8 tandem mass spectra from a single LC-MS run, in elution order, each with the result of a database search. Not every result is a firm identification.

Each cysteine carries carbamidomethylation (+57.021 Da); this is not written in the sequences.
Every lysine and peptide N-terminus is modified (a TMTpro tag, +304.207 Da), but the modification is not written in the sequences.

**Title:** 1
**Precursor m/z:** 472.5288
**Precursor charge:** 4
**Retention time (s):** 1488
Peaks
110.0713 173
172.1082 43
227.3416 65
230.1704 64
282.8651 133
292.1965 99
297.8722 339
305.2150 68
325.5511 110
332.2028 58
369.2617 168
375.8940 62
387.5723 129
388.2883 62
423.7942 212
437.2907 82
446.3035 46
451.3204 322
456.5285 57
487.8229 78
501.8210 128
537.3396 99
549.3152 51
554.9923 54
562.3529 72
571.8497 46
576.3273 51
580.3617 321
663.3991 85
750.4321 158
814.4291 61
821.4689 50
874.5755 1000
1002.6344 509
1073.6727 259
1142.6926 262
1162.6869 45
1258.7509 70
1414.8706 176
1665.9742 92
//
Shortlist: {"KHQASM(+15.99)EK": 0.99}
Mods: oxidation on M6
Chemical formula: C63[13C]21H142N16[15N]6O23S
Error: -0.2 ppm
Protein match: Serine/threonine-protein kinase TAO1 (Taok1, O88664)
Order not fixed by the main ion series: none
Fragment annotation: y1 451.3204 | y2 580.3617 | y4 814.4291 | b1++ 369.2617 | b2 874.5755 | b2+++ 292.1965 | b3 1002.6344 | b3++ 501.8210 | b4 1073.6727 | b4++ 537.3396 | b5+++ 387.5723 | y2-H2O 562.3529 | y3-CH4SO 663.3991 | y4-CH4SO 750.4321 | y5-CH4SO 821.4689 | b5-H2O 1142.6926 | b5-H2O++ 571.8497 | precursor-CH4SO++++ 456.5285 | imm(H) 110.0713 | cleaved tag 305.2150

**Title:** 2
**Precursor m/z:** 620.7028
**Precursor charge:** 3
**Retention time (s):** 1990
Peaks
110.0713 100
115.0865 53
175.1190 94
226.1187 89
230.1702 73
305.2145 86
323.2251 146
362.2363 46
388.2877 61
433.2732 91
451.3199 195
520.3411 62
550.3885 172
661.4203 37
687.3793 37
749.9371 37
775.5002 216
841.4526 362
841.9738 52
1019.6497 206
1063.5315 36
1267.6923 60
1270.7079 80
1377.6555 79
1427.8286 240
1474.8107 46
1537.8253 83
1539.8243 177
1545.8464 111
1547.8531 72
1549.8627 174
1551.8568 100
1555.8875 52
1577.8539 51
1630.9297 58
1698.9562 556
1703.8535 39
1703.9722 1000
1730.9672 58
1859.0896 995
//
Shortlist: {"GAPGKPGPATATAR": 0.90}
Mods: only the fixed ones
Chemical formula: C69[13C]14H140N20[15N]4O23
Error: -0.5 ppm
Protein match: Nucleolar MIF4G domain-containing protein 1 (Nom1, A0A8I6AUC8)
Order not fixed by the main ion series: P3-K5, P6-G7, P8-A13
Fragment annotation: y1 175.1190 | y7 687.3793 | y9 841.4526 | y12 1427.8286 | y13++ 749.9371 | b1 362.2363 | b2 433.2732 | b5 1019.6497 | cleaved tag 305.2145

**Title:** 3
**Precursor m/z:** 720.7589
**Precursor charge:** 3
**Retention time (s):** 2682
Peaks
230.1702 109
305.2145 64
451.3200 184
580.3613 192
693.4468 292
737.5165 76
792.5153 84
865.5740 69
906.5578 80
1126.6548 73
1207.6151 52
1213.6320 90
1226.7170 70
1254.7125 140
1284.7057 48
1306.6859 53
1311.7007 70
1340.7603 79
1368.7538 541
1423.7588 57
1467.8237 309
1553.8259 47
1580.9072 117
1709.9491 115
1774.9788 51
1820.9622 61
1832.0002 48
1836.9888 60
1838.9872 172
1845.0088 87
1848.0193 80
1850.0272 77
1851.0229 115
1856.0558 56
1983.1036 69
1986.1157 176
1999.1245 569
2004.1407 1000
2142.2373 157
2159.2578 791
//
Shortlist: {"KQTCQNVLEK": 0.99}
Mods: only the fixed ones
Chemical formula: C75[13C]21H165N19[15N]6O27S
Error: -0.2 ppm
Protein match: Unconventional myosin-Va (Myo5a, Q9QYF3)
Order not fixed by the main ion series: T3-C4
Fragment annotation: y1 451.3200 | y2 580.3613 | y3 693.4468 | y4 792.5153 | y5 906.5578 | y9 1423.7588 | b1 737.5165 | b2 865.5740 | b4 1126.6548 | b5 1254.7125 | b6 1368.7538 | b7 1467.8237 | b8 1580.9072 | b9 1709.9491 | a5 1226.7170 | a6 1340.7603 | cleaved tag 305.2145

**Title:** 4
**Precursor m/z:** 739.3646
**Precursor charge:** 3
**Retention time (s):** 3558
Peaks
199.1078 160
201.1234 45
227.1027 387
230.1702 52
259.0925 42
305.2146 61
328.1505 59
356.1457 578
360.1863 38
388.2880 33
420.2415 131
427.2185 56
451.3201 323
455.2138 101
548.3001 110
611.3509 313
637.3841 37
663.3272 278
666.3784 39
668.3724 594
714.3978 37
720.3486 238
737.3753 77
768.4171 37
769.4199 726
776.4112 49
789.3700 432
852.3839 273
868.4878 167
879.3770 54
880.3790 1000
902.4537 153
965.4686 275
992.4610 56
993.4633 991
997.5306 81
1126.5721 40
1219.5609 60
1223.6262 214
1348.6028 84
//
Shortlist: {"DQDGCLPEEVTGCK": 0.99}
Mods: only the fixed ones
Chemical formula: C79[13C]14H152N20[15N]4O33S2
Error: -1.2 ppm
Protein match: Acyl-CoA-binding domain-containing protein 6 (Acbd6, Q5RJK8)
Order not fixed by the main ion series: none
Fragment annotation: y1 451.3201 | y2 611.3509 | y3 668.3724 | y4 769.4199 | y5 868.4878 | y6 997.5306 | y7 1126.5721 | y8 1223.6262 | b1 420.2415 | b2 548.3001 | b3 663.3272 | b4 720.3486 | b5 880.3790 | b6 993.4633 | b8 1219.5609 | b9 1348.6028 | a5 852.3839 | a6 965.4686 | int PE-CO 199.1078 | int VT 201.1234 | int PE 227.1027 | int EE 259.0925 | int PEE 356.1457 | int PEEV 455.2138 | cleaved tag 305.2146

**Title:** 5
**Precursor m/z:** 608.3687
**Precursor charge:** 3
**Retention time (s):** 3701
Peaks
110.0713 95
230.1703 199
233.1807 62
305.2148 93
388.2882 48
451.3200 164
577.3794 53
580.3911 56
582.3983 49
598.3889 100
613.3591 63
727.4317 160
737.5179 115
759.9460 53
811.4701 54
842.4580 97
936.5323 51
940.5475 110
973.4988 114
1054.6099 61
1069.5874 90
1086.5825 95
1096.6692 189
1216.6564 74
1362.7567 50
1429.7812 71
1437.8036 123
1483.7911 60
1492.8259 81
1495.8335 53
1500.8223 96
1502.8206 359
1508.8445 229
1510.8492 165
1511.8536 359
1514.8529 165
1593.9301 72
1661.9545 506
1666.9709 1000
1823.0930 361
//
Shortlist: {"KIMDEFK": 0.99}
Mods: only the fixed ones
Chemical formula: C65[13C]21H142N12[15N]6O21S
Error: -0.1 ppm
Protein match: Vigilin (Hdlbp, Q9Z1A6)
Order not fixed by the main ion series: none
Fragment annotation: y1 451.3200 | y2 598.3889 | y3 727.4317 | y4 842.4580 | y5 973.4988 | y6 1086.5825 | b1 737.5179 | b4 1096.6692 | b5++ 613.3591 | precursor 1823.0930 | cleaved tag 305.2148

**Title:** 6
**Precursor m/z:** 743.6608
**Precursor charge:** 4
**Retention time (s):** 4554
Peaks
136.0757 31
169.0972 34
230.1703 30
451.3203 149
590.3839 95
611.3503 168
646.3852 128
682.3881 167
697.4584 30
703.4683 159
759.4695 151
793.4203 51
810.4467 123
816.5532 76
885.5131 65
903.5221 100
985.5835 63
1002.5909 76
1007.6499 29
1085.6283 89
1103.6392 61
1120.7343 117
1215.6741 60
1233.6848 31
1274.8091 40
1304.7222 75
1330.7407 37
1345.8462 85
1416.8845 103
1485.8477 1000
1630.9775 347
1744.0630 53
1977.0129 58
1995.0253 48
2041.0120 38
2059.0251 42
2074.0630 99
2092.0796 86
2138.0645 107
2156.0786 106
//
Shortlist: {"ATLLLPPTLM(+15.99)AASSEDDIDRRPIR": 0.60}
Fragment annotation: y5 697.4584 | y18 2059.0251 | y19 2156.0786 | b3 590.3839 | b4 703.4683 | b5 816.5532 | y18-CH4SO 1995.0253 | y18-H2O 2041.0120 | y19-CH4SO 2092.0796 | y19-H2O 2138.0645
Probably co-isolated: VNQIGSVTEAIQACK (3+), giving y1 451.3203 | y2 611.3503 | b3 646.3852 | y3 682.3881 | b4 759.4695 | y4 810.4467 | b6 903.5221 | b7 1002.5909 | b8 1103.6392

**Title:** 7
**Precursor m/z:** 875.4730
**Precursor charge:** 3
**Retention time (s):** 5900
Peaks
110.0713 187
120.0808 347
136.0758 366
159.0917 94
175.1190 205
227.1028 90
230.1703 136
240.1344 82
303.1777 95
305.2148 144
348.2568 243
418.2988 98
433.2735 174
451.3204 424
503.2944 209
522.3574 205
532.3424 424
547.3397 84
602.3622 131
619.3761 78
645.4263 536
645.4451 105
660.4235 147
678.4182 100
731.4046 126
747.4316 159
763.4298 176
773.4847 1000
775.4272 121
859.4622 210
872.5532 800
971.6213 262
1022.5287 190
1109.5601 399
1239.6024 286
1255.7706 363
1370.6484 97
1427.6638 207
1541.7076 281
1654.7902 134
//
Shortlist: {"QVIQVVLNGMESYQEVTVQR": 0.99}
Mods: only the fixed ones
Chemical formula: C108[13C]7H191N29[15N]2O36S
Error: +0.3 ppm
Protein match: Zyg-11 related, cell cycle regulator (Zer1, A0ABK0LLN4)
Order not fixed by the main ion series: L7-G9, M10-E11, T17-V18
Fragment annotation: y1 175.1190 | y2 303.1777 | y4 503.2944 | y5 602.3622 | y6 731.4046 | y7 859.4622 | y8 1022.5287 | y9 1109.5601 | b1 433.2735 | b2 532.3424 | b3 645.4263 | b4 773.4847 | b5 872.5532 | b6 971.6213 | b9 1255.7706 | imm(Y) 136.0758 | cleaved tag 305.2148

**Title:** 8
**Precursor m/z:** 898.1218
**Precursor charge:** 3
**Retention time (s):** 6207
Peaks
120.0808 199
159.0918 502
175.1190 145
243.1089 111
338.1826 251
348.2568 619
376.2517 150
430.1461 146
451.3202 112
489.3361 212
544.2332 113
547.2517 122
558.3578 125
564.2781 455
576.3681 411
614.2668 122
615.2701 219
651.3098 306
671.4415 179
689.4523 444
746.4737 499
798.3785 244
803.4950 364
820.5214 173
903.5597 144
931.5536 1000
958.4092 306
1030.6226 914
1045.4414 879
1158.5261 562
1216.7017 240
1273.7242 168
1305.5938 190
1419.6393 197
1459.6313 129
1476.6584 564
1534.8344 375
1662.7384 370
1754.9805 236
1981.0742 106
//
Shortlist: {"ALSLGGQVWGNFLSCFSPEYR": 0.99}
Mods: only the fixed ones
Chemical formula: C117[13C]7H183N29[15N]2O34S
Error: -0.2 ppm
Protein match: Synaptic vesicle glycoprotein 2A (Sv2a, Q02563)
Order not fixed by the main ion series: P18-E19
Fragment annotation: y1 175.1190 | y2 338.1826 | y4 564.2781 | y5 651.3098 | y6 798.3785 | y7 958.4092 | y8 1045.4414 | y9 1158.5261 | y10 1305.5938 | y11 1419.6393 | y12 1476.6584 | y13 1662.7384 | b1 376.2517 | b2 489.3361 | b3 576.3681 | b4 689.4523 | b5 746.4737 | b6 803.4950 | b7 931.5536 | b8 1030.6226 | b9 1216.7017 | b10 1273.7242 | b12 1534.8344 | y4-NH3 547.2517 | y12-NH3 1459.6313 | b3-H2O 558.3578 | b4-H2O 671.4415 | a1 348.2568 | a7 903.5597 | int GGQ 243.1089 | imm(F) 120.0808 | imm(W) 159.0918

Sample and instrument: Source species: Rattus norvegicus. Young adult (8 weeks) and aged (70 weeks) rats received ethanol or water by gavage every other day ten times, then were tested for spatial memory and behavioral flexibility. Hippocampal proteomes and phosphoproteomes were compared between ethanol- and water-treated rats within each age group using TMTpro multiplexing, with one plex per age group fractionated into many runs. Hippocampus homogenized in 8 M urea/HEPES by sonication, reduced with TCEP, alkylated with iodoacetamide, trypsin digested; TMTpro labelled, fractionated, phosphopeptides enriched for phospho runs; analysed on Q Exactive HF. Experimental condition: material: hippocampus; time: young adult (8 weeks old at start); tmt mix: ethanol gavage and water gavage rats; fraction: 11. Cleaved with trypsin. What were the spectra measured on? Q Exactive HF.